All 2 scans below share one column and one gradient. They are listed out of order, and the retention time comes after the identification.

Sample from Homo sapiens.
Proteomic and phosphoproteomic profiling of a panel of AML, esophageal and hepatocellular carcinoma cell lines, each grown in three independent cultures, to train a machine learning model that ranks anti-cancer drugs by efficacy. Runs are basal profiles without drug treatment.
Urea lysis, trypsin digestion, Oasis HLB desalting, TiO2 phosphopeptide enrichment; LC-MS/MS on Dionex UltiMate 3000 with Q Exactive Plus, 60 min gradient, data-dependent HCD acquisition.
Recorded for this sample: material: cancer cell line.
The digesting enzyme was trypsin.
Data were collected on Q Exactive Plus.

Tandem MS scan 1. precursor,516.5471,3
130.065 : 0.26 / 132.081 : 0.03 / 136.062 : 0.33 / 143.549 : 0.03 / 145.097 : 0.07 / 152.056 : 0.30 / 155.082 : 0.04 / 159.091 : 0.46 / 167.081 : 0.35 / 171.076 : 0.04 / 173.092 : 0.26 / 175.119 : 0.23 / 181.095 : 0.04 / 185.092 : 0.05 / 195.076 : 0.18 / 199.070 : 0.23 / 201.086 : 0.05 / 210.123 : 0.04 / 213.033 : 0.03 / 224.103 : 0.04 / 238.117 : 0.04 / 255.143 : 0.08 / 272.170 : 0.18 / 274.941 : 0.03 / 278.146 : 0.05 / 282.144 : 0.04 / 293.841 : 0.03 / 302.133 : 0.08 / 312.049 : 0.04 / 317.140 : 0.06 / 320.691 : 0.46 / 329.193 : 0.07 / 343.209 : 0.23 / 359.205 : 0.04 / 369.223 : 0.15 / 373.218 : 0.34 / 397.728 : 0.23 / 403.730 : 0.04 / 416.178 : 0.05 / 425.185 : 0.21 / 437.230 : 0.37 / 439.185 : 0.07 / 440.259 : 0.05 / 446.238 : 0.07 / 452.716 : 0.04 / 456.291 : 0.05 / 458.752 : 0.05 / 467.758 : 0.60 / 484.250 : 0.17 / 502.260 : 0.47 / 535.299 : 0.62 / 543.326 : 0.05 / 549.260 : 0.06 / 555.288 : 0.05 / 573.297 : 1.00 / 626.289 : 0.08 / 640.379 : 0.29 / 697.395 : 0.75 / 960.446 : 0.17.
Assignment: DT(ph)PGHGSGWAETPR
ID confidence: 0.99
Other candidates: -
Annotated peaks:
ion	m/z
immonium W	159.091
y1	175.119
b2-H3PO4	199.070
y2-NH3	255.143
y2	272.170
y5-H2O++	278.146
int. AET	302.133
y3	373.218
b9-H3PO4++	439.185
y4-H2O	484.250
y4	502.260
y10++	549.260
y5-H2O	555.288
y5	573.297
y12++	626.289
y9	960.446
RT: 36.3 min

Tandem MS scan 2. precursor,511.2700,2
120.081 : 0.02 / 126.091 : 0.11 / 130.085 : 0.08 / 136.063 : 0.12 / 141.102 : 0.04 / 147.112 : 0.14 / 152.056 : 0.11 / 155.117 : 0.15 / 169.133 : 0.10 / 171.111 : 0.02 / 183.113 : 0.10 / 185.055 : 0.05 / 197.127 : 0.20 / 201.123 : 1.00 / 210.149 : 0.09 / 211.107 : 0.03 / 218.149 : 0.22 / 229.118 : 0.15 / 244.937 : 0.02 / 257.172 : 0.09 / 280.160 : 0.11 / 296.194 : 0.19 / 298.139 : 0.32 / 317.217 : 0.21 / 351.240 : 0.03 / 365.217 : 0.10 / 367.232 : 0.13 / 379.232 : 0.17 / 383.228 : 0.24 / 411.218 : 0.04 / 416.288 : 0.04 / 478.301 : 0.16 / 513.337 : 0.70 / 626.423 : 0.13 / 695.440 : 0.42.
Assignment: DLS(ph)LPVVAK
ID confidence: 0.99
Other candidates: -
Annotated peaks:
ion	m/z
y1-NH3	130.085
y1	147.112
int. PV-CO	169.133
int. VA	171.111
int. PV	197.127
a2	201.123
b2-H2O	211.107
y2	218.149
b2	229.118
y5++	257.172
int. PVV	296.194
b3-H3PO4	298.139
y3	317.217
int. PVVA	367.232
y4	416.288
y5	513.337
y6	626.423
y7-H3PO4	695.440
RT: 57.6 min